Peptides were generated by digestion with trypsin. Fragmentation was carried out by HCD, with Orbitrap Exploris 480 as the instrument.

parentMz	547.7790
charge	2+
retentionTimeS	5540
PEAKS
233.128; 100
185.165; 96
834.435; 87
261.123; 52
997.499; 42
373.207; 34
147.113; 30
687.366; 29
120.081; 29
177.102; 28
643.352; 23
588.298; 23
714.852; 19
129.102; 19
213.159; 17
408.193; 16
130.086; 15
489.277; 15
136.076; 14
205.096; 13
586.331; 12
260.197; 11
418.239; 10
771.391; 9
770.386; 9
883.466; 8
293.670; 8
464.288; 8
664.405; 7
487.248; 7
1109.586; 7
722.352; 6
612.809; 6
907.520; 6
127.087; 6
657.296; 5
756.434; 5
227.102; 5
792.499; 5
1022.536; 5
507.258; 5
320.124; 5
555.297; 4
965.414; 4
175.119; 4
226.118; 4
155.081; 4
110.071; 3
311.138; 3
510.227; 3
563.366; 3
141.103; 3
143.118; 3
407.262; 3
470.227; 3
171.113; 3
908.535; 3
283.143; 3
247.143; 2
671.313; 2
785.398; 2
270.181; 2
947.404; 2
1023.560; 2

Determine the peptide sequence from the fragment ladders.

Neutral mass 1093.543 Da (precursor m/z 547.7790, 2+).

y ions, from the C-terminus, starting at water plus a proton (19.018):
y1 147.113: +128.095 = K
y3 373.207: +226.094 = perhaps E + P (order unknown)
y4 487.248: +114.041 = N
y5 588.298: +101.050 = T
y6 687.366: +99.068 = V
y7 834.435: +147.069 = F
y8 997.499: +163.064 = Y
What remains between the final y ion and the whole peptide (MH+)? 97.05 = P

b series, read from the N-terminus, beginning at a proton (1.007):
b2 261.123: +260.116 = perhaps L/I + M(+15.99), or P + Y (order unknown)
b3 408.193: +147.070 = F
b4 507.258: +99.065 = V
b6 722.352: +215.094 = perhaps N + T, or Q + S (order unknown)
From the end of the b ladder to the whole peptide (MH+, less water): 354.19 = an unresolved gap

Reading, N- to C-terminus: PYFVTN<226.094>K (unresolved stretches are given as masses).

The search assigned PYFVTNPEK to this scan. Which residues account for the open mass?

PE accounts for the 226.094 gap (calc. 226.095).
Total: 1093.544 Da calculated, 1093.543 Da from the precursor.

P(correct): 0.99
Annotated peaks: 147.11 y1, 373.21 y3, 487.25 y4, 588.30 y5, 687.37 y6, 834.44 y7, 997.50 y8, 261.12 b2, 408.19 b3, 507.26 b4, 722.35 b6, 129.10 y1-18, 130.09 y1-17, 470.23 y4-17, 233.13 a2, 227.10 internal PE, 247.14 internal FV, 283.14 internal YF-28, 311.14 internal YF, 120.08 immonium F, 136.08 immonium Y